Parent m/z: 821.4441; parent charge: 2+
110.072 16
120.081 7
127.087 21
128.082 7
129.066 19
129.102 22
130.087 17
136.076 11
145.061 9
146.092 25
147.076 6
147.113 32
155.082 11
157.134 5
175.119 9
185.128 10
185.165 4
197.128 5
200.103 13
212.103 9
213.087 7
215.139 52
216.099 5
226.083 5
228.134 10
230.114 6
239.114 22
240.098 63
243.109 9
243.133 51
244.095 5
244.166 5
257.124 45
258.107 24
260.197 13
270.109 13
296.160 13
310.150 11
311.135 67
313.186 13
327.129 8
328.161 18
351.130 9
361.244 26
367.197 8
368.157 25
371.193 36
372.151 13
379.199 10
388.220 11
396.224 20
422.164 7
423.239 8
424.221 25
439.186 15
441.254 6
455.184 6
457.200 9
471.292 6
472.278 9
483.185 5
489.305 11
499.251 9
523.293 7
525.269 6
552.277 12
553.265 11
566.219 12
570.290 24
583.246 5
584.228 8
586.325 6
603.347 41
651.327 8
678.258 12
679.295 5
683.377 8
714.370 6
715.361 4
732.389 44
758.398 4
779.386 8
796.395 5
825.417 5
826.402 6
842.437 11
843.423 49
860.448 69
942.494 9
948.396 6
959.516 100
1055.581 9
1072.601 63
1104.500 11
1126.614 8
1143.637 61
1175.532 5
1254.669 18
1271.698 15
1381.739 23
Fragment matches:
y1	147.113
y2	260.197
y3	361.244
y4	489.305
y5	603.347
y6	732.389
y7	860.448
y8	959.516
y9	1072.601
y10	1143.637
y11	1271.698
b2	243.133
b3	371.193
b4	499.251
b5	570.290
b6	683.377
y1-H2O	129.102
y1-NH3	130.087
y4-H2O	471.292
y4-NH3	472.278
y5-NH3	586.325
y6-NH3	715.361
y7-H2O	842.437
y7-NH3	843.423
y8-NH3	942.494
y9-NH3	1055.581
y10-NH3	1126.614
y11-NH3	1254.669
y12-H2O	1381.739
b5-H2O	552.277
b5-NH3	553.265
a2	215.139
int(AL-CO)	157.134
int(AL)	185.128
int(QA)	200.103
int(QT-H2O)	212.103
int(EN-CO)	216.099
int(EN-H2O)	226.083
int(VQ)	228.134
int(QT)	230.114
int(EQ-H2O)	240.098
int(NQ)	243.109
int(EN)	244.095
int(QQ)	257.124
int(EQ)	258.107
int(QAL)	313.186
int(QQA)	328.161
int(QEN)	372.151
Potential peptides:
1. LEQQALVQENQTLK (prob. 99%)
Mods: none
Calculated mass: 1640.8733 Da
Precursor error: +0.2 ppm
Matched intensity: 66%
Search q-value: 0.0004
Order not shown by the fragments: L1-E2

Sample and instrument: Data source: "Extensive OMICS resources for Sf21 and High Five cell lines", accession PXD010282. Species listed for the study: Spodoptera frugiperda and Trichoplusia ni. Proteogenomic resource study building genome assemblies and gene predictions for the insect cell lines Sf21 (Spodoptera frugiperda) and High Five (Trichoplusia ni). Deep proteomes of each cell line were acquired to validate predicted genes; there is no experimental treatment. Sample details: strain: Sf21; material: cells; extract: tryptic peptides, high pH reversed-phase prefractionated; method: MaxQuant Andromeda peak list, HCD FTMS. Digestion was done with trypsin. Fragments with a clear isotope pattern were recalculated as singly charged ions.